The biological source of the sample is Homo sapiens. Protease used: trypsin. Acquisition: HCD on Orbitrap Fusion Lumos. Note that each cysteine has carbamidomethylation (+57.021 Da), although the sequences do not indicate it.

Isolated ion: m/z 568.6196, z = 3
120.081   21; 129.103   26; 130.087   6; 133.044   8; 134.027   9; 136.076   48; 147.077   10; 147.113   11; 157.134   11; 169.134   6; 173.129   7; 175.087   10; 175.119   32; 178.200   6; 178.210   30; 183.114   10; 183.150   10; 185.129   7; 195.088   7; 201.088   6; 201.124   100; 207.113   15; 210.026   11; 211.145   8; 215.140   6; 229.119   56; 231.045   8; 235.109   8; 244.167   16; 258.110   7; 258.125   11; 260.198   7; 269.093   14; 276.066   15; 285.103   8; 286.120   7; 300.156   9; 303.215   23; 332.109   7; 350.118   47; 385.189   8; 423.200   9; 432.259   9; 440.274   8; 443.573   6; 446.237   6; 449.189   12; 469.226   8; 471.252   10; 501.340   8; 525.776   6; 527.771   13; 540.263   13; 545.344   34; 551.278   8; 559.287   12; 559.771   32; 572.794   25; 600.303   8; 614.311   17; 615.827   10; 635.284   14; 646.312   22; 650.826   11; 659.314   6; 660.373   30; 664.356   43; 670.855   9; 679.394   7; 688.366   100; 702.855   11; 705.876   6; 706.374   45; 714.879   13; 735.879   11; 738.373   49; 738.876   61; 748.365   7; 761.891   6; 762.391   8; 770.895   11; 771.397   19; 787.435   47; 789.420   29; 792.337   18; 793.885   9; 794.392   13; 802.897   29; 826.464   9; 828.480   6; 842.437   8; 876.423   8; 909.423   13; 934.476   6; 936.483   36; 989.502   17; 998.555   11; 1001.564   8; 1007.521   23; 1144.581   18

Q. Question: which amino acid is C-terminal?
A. Arginine (R).

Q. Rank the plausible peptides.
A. VEAIM(ox)HAFEN(deam)LEKR, firm

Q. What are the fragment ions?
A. {"F immonium": 120.081, "y1": 175.119, "a2": 201.124, "b2": 229.119, "b3": 300.156, "y2": 303.215, "y3": 432.259, "internal AIM(ox)H": 469.226, "y4": 545.344, "y9²⁺": 572.794, "y10-CH4SO²⁺": 614.311, "y10²⁺": 646.312, "y5": 660.373, "y11-CH4SO²⁺": 670.855, "y11²⁺": 702.855, "y12-CH4SO²⁺": 706.374, "y12²⁺": 738.373, "y12²⁺ M+1": 738.876, "y13-CH4SO²⁺": 770.895, "y6-H2O": 771.397, "y6": 789.420, "y13-H2O²⁺": 793.885, "y13-H2O²⁺ M+1": 794.392, "y13²⁺": 802.897, "y7": 936.483, "y8-H2O": 989.502, "y8": 1007.521, "y9": 1144.581}

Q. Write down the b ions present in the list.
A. b2 and b3.